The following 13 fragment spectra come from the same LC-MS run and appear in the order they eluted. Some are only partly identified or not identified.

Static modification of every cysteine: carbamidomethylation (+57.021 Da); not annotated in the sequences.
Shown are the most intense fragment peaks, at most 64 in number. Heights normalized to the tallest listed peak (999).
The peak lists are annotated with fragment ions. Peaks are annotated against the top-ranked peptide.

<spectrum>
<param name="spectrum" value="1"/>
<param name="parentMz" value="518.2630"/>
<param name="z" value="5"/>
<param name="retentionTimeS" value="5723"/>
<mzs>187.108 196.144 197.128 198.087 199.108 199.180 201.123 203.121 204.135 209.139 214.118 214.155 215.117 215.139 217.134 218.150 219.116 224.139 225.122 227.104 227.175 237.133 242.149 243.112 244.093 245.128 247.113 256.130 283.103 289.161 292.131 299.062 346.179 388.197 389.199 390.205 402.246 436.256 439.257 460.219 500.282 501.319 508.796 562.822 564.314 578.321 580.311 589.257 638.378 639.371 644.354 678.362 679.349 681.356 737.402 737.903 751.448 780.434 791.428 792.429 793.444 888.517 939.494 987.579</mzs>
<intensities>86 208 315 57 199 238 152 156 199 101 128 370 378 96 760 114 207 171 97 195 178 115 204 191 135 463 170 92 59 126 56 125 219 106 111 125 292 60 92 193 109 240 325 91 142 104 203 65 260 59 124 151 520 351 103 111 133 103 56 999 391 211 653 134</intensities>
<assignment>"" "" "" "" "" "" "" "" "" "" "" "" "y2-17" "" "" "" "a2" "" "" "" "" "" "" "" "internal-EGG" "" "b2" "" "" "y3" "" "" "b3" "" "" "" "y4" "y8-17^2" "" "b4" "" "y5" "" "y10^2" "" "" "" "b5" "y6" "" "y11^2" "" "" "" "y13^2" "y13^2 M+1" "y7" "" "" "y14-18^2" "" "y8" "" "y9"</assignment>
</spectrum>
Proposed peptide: M(+15.99)VVNEGPEGGQSVYHVHLHVLGGR
Confidence in the match: confident, 99%
Matched intensity: 33%
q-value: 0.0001

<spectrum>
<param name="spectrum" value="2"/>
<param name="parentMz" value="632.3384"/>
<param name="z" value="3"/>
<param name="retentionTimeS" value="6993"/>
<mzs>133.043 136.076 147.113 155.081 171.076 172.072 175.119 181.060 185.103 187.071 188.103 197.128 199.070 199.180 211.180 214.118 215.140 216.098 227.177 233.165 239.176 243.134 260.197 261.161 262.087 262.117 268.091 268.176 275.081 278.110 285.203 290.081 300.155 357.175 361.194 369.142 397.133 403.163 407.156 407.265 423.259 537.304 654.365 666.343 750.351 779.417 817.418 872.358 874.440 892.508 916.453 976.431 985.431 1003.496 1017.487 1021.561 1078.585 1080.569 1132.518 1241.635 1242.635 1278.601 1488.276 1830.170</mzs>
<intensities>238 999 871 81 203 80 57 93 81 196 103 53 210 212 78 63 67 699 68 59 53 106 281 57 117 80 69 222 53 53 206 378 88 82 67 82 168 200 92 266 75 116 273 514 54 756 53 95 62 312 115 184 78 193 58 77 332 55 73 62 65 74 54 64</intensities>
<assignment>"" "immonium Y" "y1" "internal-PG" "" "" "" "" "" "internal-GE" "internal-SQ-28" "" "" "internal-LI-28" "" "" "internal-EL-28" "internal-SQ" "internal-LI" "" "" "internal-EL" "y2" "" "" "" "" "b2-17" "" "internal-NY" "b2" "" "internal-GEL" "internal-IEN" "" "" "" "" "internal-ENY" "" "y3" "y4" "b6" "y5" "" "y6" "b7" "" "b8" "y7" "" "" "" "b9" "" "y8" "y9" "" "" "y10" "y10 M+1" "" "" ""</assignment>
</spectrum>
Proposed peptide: KRPGSQYGELIENYIK
Confidence in the match: confident, 99%
Matched intensity: 66%
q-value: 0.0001
Protein match: UMP-CMP kinase (CMPK1, H0ZE11)

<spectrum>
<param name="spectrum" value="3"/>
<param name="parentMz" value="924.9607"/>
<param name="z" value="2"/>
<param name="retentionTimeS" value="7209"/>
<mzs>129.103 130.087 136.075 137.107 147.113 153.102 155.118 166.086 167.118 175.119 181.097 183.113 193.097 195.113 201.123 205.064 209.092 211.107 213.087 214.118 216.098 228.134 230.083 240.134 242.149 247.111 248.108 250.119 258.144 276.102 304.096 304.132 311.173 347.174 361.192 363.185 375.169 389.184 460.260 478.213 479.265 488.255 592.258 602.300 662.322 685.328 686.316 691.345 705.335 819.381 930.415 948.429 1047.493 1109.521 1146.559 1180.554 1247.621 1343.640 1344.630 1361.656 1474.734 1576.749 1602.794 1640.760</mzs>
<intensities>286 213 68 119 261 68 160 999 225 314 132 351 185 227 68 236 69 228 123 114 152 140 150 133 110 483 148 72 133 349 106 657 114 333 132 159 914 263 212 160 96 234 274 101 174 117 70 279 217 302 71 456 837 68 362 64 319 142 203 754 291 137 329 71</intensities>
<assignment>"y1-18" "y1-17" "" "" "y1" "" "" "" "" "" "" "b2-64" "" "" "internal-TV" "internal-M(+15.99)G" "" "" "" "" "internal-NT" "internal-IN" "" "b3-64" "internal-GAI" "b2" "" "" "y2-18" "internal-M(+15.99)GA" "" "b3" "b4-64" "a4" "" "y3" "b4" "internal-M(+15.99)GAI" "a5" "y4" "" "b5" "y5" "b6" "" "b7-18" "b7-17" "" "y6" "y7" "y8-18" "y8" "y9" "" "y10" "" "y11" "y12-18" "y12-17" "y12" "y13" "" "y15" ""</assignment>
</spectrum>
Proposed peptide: VM(+15.99)GAINTVVENLNDSEK
Confidence in the match: probable, 90%
Matched intensity: 70%
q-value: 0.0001
Protein match: superoxide dismutase (CYGB, A0A674GE23)

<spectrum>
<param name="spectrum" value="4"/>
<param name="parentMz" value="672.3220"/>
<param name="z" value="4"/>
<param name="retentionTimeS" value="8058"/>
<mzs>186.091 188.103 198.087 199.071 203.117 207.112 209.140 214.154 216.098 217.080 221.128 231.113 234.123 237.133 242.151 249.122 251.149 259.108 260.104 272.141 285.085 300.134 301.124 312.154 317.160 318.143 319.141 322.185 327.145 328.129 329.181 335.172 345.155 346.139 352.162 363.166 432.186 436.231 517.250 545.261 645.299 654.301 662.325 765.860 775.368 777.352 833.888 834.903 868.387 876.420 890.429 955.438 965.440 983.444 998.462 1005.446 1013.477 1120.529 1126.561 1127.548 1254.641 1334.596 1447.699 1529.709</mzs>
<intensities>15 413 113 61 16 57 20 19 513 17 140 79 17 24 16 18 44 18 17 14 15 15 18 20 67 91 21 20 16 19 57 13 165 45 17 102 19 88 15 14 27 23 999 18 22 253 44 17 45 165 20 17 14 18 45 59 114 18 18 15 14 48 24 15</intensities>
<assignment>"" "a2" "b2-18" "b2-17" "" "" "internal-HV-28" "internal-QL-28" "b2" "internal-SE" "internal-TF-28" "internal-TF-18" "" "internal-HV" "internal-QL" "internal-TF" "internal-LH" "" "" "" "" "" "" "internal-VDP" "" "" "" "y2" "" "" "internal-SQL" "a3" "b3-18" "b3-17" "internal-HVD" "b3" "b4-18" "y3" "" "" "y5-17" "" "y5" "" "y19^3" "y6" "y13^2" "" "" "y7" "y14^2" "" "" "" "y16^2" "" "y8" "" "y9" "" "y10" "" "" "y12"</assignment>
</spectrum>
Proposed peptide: NTFSQLSELHCDKLHVDPENFR
Confidence in the match: confident, 99%
Matched intensity: 83%
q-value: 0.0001

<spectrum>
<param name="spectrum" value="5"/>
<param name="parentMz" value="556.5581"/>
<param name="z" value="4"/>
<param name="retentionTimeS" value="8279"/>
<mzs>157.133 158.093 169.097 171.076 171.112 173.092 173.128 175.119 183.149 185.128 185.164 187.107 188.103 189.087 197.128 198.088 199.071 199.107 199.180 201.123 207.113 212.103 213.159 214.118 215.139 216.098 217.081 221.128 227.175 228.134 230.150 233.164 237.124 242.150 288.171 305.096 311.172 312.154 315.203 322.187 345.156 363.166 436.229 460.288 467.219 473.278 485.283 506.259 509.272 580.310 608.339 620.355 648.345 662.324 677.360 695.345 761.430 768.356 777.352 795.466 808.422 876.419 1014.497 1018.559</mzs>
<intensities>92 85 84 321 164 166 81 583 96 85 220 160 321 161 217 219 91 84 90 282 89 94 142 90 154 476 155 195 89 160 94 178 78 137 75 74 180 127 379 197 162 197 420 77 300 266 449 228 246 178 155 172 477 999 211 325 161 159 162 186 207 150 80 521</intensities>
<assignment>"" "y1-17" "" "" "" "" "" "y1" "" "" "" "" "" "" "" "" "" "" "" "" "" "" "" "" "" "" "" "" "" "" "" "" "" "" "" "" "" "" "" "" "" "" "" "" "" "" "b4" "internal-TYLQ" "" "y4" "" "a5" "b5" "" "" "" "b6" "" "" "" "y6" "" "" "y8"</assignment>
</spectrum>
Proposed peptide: RINTYLQSTKPIIDLYER
Confidence in the match: confident, 99%
Matched intensity: 23%
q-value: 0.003
Protein match: UMP-CMP kinase (CMPK1, H0ZE11)

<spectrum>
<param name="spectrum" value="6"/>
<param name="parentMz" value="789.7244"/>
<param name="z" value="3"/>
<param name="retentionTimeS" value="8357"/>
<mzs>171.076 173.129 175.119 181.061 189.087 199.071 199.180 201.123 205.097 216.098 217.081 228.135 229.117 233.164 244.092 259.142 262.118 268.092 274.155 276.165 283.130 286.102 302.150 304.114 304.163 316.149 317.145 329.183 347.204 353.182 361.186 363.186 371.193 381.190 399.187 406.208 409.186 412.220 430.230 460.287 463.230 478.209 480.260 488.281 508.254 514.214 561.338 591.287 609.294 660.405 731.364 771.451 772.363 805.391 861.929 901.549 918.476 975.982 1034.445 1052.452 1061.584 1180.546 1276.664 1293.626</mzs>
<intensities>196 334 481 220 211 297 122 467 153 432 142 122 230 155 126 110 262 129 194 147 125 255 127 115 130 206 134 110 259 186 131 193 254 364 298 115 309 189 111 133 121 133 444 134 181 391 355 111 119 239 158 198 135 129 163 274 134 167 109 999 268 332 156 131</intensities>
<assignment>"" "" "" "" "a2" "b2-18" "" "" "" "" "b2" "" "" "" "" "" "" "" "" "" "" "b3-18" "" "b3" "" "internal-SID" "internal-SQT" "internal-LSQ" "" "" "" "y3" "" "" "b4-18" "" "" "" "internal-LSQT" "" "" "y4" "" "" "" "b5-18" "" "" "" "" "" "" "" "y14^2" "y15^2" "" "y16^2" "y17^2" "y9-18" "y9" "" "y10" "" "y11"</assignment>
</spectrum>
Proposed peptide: ESSIDILSQTIKPYNAEDSEK
Confidence in the match: confident, 99%
Matched intensity: 34%
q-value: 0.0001
Protein match: CXXC motif containing zinc binding protein (CZIB, B5G1B4)

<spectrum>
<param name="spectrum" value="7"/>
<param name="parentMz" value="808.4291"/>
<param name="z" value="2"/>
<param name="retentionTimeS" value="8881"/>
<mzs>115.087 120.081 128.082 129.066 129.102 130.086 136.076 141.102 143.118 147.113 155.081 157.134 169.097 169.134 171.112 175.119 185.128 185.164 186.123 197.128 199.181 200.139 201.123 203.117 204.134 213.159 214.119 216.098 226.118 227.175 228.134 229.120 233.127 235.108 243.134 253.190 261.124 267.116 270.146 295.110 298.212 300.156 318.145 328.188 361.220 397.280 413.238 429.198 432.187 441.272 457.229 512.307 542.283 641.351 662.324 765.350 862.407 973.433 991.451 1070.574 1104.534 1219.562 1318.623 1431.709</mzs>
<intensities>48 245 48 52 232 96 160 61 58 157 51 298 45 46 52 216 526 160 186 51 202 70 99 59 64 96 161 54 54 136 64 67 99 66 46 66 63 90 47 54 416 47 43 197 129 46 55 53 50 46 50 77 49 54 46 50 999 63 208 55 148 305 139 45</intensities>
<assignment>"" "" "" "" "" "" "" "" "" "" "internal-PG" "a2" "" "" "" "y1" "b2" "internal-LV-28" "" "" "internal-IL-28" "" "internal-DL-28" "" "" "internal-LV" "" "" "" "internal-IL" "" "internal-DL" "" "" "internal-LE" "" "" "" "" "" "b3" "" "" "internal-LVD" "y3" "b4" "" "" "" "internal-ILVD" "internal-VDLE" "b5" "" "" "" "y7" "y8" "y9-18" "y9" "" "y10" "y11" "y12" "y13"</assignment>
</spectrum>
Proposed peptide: AILVDLEPGTMDSVR
Confidence in the match: probable, 90%
Matched intensity: 62%
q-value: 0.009

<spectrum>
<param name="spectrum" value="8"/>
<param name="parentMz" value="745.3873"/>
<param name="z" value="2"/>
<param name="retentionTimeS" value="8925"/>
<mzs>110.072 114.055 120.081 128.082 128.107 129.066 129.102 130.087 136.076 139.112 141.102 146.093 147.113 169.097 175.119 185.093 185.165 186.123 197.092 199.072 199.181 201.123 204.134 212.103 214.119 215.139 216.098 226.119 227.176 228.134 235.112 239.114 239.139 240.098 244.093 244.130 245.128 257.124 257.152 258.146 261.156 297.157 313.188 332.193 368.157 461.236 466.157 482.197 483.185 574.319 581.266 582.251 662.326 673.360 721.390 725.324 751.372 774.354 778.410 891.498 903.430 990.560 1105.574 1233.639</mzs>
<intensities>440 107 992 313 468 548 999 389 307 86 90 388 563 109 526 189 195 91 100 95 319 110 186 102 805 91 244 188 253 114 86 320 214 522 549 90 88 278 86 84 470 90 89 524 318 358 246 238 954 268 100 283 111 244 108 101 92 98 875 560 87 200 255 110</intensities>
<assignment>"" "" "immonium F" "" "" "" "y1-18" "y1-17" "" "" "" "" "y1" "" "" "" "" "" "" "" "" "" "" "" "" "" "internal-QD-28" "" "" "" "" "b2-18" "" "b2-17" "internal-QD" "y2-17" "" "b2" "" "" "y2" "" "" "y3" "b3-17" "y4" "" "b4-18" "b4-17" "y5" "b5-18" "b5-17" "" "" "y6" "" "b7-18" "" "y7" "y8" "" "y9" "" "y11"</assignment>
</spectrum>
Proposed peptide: QQQDVLGFLEANK
Confidence in the match: confident, 99%
Matched intensity: 56%
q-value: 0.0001
Protein match: SH3 domain-binding glutamic acid-rich-like protein 1 (SH3BGRL, A0A674H4A9)

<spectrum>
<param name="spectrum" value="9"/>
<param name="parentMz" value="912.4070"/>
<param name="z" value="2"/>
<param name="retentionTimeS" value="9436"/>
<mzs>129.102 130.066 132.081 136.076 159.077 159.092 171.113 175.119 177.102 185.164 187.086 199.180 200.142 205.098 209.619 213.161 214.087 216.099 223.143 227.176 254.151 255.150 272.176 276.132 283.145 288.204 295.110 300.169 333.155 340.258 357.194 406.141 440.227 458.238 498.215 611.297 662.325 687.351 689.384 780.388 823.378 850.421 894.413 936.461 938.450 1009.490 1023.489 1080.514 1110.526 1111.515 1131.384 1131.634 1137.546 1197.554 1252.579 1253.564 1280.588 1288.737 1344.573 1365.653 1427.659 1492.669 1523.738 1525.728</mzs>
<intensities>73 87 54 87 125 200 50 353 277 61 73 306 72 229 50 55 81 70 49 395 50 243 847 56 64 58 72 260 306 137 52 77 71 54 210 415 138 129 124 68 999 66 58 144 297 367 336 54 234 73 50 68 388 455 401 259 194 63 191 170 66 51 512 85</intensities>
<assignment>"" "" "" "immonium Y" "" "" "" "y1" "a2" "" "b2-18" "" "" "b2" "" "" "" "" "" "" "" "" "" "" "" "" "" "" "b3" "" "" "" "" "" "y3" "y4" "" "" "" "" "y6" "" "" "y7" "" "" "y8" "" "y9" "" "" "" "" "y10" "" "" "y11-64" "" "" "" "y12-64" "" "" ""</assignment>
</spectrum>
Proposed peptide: GFQFM(+15.99)SSSLPDICYR
Confidence in the match: confident, 99%
Matched intensity: 37%
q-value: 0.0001
Protein match: CCHC-type zinc finger nucleic acid binding protein (CNBP, H0Z0M8)

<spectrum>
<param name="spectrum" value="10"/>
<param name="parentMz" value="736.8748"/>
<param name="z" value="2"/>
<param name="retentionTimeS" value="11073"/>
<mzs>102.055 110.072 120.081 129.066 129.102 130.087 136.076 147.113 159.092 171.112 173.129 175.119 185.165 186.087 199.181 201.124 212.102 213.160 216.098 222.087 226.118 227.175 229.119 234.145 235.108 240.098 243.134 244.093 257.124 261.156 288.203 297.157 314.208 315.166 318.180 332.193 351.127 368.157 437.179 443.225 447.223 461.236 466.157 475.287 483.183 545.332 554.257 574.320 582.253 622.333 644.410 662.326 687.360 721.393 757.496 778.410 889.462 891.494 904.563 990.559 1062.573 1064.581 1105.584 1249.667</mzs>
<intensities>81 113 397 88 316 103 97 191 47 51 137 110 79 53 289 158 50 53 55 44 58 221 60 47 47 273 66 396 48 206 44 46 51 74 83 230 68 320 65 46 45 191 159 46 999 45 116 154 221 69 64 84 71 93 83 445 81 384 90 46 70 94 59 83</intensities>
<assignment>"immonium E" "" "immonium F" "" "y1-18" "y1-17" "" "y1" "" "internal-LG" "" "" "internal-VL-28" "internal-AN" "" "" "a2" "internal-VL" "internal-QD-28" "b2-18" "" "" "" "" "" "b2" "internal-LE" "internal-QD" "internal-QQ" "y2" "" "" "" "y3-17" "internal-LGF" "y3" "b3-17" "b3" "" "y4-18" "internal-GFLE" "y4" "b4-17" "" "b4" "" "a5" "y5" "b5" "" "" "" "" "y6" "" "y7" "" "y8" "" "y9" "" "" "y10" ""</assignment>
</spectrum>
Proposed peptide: (-17.03)-QQQDVLGFLEANK
Confidence in the match: confident, 99%
Matched intensity: 71%
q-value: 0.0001
Protein match: SH3 domain-binding glutamic acid-rich-like protein 1 (SH3BGRL, A0A674H4A9)

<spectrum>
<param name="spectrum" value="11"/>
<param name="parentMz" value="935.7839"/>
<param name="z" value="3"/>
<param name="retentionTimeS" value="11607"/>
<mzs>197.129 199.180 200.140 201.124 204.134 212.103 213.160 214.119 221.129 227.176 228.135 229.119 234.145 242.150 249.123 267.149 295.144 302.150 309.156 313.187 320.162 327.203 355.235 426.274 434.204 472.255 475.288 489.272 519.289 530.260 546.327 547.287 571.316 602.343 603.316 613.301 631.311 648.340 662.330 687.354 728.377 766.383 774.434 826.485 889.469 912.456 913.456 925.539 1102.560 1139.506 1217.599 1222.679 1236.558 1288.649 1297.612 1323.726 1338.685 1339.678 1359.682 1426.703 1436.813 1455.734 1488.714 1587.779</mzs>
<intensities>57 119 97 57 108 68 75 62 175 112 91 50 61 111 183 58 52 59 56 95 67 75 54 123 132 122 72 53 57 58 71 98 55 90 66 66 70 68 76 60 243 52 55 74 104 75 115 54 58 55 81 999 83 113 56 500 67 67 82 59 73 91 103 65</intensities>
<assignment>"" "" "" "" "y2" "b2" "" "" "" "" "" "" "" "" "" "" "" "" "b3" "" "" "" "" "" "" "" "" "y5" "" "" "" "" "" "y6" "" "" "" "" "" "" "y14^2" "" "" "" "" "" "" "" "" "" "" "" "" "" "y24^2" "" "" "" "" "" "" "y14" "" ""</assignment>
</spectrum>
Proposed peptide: NPPGFAFVEFEDPRDAEDAVLGLDGK
Confidence in the match: possible, 60%
Alternatives: something else (possible, 40%)

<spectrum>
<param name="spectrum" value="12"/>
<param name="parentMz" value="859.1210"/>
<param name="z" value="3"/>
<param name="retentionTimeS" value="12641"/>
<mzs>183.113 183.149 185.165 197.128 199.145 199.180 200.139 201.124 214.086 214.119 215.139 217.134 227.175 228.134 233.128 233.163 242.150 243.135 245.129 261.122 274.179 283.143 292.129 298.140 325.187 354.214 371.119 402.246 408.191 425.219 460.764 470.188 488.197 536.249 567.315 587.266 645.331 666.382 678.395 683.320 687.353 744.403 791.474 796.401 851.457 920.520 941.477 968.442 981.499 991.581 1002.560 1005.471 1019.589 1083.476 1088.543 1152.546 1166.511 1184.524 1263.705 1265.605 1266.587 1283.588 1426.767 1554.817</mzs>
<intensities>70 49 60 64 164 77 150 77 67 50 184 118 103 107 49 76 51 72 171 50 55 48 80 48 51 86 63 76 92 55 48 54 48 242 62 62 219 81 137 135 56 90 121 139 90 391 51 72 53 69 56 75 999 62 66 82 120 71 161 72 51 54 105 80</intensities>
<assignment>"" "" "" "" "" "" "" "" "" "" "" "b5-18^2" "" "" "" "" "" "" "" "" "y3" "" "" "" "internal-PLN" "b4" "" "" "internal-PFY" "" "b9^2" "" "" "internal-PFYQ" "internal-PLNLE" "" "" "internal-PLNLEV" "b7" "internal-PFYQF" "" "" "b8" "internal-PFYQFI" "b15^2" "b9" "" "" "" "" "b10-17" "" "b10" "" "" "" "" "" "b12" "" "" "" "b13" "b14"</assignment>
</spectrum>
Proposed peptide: KGPAPLNLEVPFYQFIGDDTVVVG
Confidence in the match: probable, 90%
Matched intensity: 48%
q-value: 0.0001

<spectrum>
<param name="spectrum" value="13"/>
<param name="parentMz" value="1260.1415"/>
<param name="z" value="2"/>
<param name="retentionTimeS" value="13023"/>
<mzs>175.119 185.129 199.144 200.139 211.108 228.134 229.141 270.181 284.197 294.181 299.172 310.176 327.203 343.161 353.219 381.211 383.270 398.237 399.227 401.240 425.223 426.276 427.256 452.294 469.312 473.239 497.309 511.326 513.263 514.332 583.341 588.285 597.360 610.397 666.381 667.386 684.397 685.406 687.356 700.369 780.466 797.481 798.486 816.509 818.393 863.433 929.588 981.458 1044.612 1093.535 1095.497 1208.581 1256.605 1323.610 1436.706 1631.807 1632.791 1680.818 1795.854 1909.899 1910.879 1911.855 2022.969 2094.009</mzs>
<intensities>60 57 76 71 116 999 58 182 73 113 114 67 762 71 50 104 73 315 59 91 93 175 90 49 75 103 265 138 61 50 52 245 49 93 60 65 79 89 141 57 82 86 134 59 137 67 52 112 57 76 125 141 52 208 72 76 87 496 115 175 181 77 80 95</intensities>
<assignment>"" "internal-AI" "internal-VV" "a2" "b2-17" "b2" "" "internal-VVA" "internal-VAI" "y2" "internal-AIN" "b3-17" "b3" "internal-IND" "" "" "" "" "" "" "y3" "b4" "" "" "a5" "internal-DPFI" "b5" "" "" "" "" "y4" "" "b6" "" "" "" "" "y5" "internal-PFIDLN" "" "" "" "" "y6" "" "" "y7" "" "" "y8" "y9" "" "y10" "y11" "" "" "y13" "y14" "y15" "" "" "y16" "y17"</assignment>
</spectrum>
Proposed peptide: VQVVAINDPFIDLNYMVYMFK
Confidence in the match: confident, 99%
Matched intensity: 68%
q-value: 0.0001

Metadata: The sample was prepared from Taeniopygia guttata. Sample details: run type: fraction series; extract: RIPA buffer protein extract, SDS-PAGE in-gel tryptic digest. Proteins were subjected to digestion with trypsin. Spectra were recorded on Q Exactive using HCD fragmentation.